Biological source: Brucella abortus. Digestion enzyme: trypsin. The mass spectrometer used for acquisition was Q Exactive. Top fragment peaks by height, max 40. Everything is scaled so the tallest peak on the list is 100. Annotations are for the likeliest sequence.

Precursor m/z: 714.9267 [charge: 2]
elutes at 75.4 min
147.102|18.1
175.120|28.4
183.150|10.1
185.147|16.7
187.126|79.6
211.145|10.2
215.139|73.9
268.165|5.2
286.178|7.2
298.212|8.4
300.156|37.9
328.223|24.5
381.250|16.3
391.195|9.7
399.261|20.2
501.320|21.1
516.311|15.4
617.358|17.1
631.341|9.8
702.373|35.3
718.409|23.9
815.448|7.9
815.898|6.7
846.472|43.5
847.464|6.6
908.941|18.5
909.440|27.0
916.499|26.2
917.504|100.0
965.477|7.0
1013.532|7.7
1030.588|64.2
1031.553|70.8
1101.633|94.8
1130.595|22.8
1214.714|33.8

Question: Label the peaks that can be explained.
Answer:
175.120 → y1
391.195 → y3
617.358 → y5
718.409 → y6
846.472 → y7
917.504 → y8
1030.588 → y9
1101.633 → y10
1214.714 → y11
215.139 → b2
328.223 → b3
399.261 → b4
381.250 → b4-H2O
298.212 → int(LIA)

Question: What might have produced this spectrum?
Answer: {"TLIALAQTIISER": "very high, 99%"}